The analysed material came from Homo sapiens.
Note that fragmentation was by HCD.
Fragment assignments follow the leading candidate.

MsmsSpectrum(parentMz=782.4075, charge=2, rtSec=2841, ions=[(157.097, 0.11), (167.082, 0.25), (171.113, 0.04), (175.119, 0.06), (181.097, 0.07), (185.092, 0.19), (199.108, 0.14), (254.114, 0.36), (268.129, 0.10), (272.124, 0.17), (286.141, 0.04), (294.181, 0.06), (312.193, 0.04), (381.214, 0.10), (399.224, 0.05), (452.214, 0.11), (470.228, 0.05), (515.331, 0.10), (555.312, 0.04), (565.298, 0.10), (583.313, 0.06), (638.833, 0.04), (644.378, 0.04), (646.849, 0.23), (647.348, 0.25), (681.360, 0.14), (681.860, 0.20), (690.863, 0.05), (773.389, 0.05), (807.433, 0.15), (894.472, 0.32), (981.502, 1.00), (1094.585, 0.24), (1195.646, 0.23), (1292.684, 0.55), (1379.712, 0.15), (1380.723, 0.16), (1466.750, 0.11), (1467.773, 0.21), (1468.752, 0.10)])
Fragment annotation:
175.119,y1 +R
515.331,y4 +NLL
644.378,y5 +E
807.433,y6 +Y
894.472,y7 +S
981.502,y8 +S
1094.585,y9 +I
1195.646,y10 +T
1292.684,y11 +P
646.849,y11++
1379.712,y12 +S
1466.750,y13 +S
185.092,b2 +PS
272.124,b3 +S
470.228,b5 +PT
583.313,b6 +I
681.360,y12-H2O++
681.860,y12-NH3++
167.082,b2-H2O
254.114,b3-H2O
452.214,b5-H2O
565.298,b6-H2O
157.097,a2
555.312,a6
773.389,precursor-H2O++
171.113,int(PT-CO)
181.097,int(PT-H2O)
199.108,int(PT)
268.129,int(SPT-H2O)
286.141,int(SPT)
294.181,int(PTI-H2O)
312.193,int(PTI)
399.224,int(SPTI)
647.348,y11++ M+1
1380.723,y12 M+1
Peptide call: PSSPTISSYENLLR (confident, 99%)
Modifications: none
Chemical formula: C68H110N18O24
Precursor mass error: +4.1 ppm
Matched intensity: 92%
Cleavages seen: 11 of 13